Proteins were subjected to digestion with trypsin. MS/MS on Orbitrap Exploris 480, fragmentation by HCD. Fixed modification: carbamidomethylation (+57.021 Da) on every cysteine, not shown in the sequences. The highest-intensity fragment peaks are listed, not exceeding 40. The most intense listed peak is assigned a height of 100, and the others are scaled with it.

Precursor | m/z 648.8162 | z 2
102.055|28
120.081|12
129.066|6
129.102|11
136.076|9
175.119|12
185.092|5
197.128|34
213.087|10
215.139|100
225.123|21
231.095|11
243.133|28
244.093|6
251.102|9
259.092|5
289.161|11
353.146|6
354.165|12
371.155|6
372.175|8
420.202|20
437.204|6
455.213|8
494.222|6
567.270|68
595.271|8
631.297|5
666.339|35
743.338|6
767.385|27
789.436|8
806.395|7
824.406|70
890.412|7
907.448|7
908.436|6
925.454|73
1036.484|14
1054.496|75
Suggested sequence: EIETGTVFMNR
ID confidence: very strong
Modified residues: none | Molecular formula: C55H89N15O19S | Mass error: -0.1 ppm | Explained intensity: 82% | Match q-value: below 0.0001 | Measured neutral mass: 1295.618 Da | Order taken from the database: E1-I2
Identified fragments: 175.119 = y1 | 289.161 = y2 | 420.202 = y3 | 567.270 = y4 | 666.339 = y5 | 767.385 = y6 | 824.406 = y7 | 925.454 = y8 | 1054.496 = y9 | 243.133 = b2 | 372.175 = b3 | 631.297 = b6 | 806.395 = y7-18 | 907.448 = y8-18 | 1036.484 = y9-18 | 225.123 = b2-18 | 354.165 = b3-18 | 455.213 = b4-18 | 102.055 = a1 | 215.139 = a2 | 213.087 = ET-18 internal | 231.095 = ET internal | 120.081 = imm F